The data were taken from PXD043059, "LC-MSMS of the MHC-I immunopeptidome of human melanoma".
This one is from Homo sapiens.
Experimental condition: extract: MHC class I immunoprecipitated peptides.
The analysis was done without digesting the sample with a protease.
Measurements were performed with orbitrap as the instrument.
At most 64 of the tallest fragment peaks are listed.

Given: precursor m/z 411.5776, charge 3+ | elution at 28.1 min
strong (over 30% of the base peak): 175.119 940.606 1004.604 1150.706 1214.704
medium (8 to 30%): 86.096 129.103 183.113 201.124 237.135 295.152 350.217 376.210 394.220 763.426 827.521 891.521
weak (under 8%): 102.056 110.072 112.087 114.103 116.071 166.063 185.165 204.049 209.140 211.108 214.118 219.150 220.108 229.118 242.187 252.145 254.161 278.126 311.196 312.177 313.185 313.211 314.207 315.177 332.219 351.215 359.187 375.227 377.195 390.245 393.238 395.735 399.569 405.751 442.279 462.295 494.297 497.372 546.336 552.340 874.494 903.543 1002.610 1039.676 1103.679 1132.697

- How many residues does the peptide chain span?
  Length: 10 residues.

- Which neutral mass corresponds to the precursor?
  1231.711 Da, calculated as (m/z − 1.00728) × 3.

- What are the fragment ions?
    175.119 y1 +R
  763.426 y6
  891.521 y7 +K
  1004.604 y8 +L
  1103.679 y9 +V
  552.340 y9^2
  229.118 b2 +EV
  442.279 y4-CH4SO
  827.521 y7-CH4SO
  940.606 y8-CH4SO
  494.297 y8-NH3^2
  1039.676 y9-CH4SO
  211.108 b2-H2O
  102.056 a1
  201.124 a2
  314.207 a3
  390.245 p-CH4SO^3
  86.096 imm. L/I
  112.087 imm. R-NH3

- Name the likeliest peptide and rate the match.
  EVLKTRM(ox)ALR (almost certain, 99%)

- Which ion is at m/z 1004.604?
  m/z 1004.604 represents y8, namely the last 8 residues (LKTRMALR), charge 1+.